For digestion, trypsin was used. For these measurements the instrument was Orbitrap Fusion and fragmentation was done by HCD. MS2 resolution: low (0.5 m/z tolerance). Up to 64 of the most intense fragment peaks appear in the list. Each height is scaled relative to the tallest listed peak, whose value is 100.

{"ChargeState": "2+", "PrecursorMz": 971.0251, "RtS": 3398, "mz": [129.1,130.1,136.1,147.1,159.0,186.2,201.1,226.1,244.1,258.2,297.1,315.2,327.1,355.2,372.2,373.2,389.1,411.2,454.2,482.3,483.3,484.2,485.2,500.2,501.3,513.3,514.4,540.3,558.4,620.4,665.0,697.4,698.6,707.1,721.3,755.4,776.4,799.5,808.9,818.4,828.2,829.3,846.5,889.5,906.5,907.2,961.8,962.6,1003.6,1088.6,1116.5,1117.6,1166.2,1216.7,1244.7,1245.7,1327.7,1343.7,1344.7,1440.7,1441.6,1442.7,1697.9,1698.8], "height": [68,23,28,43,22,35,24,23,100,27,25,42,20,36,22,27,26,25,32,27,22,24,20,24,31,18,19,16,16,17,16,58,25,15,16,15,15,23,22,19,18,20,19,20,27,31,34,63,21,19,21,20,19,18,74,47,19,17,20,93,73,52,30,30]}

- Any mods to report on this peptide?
  Modifications to report: none.

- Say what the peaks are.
  y1+ 147.1, y2+ 244.1, y3+ 373.2, y4+ 501.3, y6+ 697.4, y15++ 906.5, b4+ 514.4, b7+ 889.5, b8+ 1003.6, b9+ 1116.5, b10+ 1244.7, b12+ 1440.7, b14+ 1697.9, y1-H2O+ 129.1, y2-H2O+ 226.1, y3-H2O+ 355.2, y4-NH3+ 484.2, a9+ 1088.6, a10+ 1216.7, precursor-H2O++ 961.8, Imm-Y 136.1, y6+ isotope 698.6, b10+ isotope 1245.7, b12+ isotope 1441.6

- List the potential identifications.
  1) EIRDLYVNIQPVQEPK (near certain)

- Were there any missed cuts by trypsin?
  1, namely after R3.